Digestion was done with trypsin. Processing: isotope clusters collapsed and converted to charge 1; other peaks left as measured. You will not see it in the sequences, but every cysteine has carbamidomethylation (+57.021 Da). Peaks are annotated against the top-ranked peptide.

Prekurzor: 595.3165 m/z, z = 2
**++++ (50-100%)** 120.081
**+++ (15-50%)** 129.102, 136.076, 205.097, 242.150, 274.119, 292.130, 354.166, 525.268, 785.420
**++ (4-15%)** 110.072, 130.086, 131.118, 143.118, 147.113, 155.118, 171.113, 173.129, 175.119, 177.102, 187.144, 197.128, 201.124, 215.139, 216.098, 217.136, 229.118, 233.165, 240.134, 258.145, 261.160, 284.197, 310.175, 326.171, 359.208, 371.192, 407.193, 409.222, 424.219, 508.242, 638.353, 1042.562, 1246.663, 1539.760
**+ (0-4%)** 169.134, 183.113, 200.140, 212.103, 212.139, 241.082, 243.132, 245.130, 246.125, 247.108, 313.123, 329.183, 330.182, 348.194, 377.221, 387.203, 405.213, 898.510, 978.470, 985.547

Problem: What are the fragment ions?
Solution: y1 at 147.113, y2 at 310.175, y3 at 424.219, y4 at 525.268, y5 at 638.353, y6 at 785.420, y7 at 898.510, y8 at 985.547, y9 at 1042.562, b2 at 205.097, b3 at 292.130, b4 at 405.213, y1-H2O at 129.102, y1-NH3 at 130.086, y3-NH3 at 407.193, y4-NH3 at 508.242, b3-H2O at 274.119, b4-H2O at 387.203, a2 at 177.102, a4 at 377.221, int SL-CO at 173.129, int SL-H2O at 183.113, int IT-CO at 187.144, int IT-H2O at 197.128, int SL at 201.124, int IT at 215.139, int TN at 216.098, int LF-CO at 233.165, int GSL-H2O at 240.134, int GSL at 258.145, int LF at 261.160, int ITN at 329.183, int SLF-H2O at 330.182, int SLF at 348.194, imm(F) at 120.081, imm(Y) at 136.076

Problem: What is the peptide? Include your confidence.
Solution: FGSLFITNYK 99%